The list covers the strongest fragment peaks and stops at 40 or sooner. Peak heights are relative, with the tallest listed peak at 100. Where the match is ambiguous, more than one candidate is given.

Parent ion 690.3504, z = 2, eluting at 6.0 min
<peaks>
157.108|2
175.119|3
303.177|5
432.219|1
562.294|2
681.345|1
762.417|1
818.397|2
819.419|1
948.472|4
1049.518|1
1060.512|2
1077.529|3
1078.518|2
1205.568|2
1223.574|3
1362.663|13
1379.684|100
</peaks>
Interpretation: RYLESLGEEQR [very high]
Mods: none | Monoisotopic mass: 1378.6841 Da | Precursor mass error: +1.6 ppm | Intensity explained: 89% | Bonds covered: 7 of 10 | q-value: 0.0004 | Precursor neutral mass: 1378.686 Da | Residues whose order the peaks leave open: L3-E4, S5-L6, G7-E8
Fragment assignments: {"parent+": 1379.684, "y2+": 303.177, "b8+": 948.472, "b9+": 1077.529, "y10+": 1223.574, "y1+": 175.119, "b4+": 562.294, "y9+": 1060.512, "y7+": 818.397, "b10+": 1205.568, "y1-H2O+": 157.108, "a9+": 1049.518, "y3+": 432.219, "parent-H2O++": 681.345, "b6+": 762.417}

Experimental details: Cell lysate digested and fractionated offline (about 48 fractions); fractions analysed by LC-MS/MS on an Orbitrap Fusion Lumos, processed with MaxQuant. Enzyme used for proteolysis: trypsin. Instrument = Orbitrap Fusion Lumos.